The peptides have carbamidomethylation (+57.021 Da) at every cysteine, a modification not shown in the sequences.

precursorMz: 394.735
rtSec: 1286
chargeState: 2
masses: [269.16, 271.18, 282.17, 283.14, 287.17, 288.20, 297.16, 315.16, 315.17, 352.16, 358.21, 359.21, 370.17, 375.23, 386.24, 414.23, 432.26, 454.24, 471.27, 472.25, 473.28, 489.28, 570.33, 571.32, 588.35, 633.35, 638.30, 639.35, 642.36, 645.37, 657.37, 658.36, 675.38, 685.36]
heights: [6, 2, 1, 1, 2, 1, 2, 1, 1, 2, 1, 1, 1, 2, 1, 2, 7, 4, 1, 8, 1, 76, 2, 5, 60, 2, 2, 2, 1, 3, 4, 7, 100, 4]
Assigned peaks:
y7+: 675.38
y5+: 489.28
y6+: 588.35
y5-NH3+: 472.25
y4+: 432.26
y6-NH3+: 571.32
y7-H2O+: 657.37
y2-NH3+: 271.18
y3+: 375.23
b5+: 414.23
y6-H2O+: 570.33
y5-H2O+: 471.27
y3-NH3+: 358.21
a5+: 386.24
y2+: 288.20
Interpretation: ISVGGSLR [99%]
PTMs: none | Formula: C33H61N11O11 | Calculated monoisotopic mass: 787.4552 Da | Matched intensity: 86% | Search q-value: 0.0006 | Protein match: TonB-dependent receptor (CCNA_03248, A0A0H3CB68) | Position in protein: 520-527 | Order taken from the database: L7-R8

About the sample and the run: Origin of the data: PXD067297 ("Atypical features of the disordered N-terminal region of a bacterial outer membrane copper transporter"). Organism: Caulobacter vibrioides NA1000. Digestion: trypsin. The instrument in this experiment was timsTOF Pro.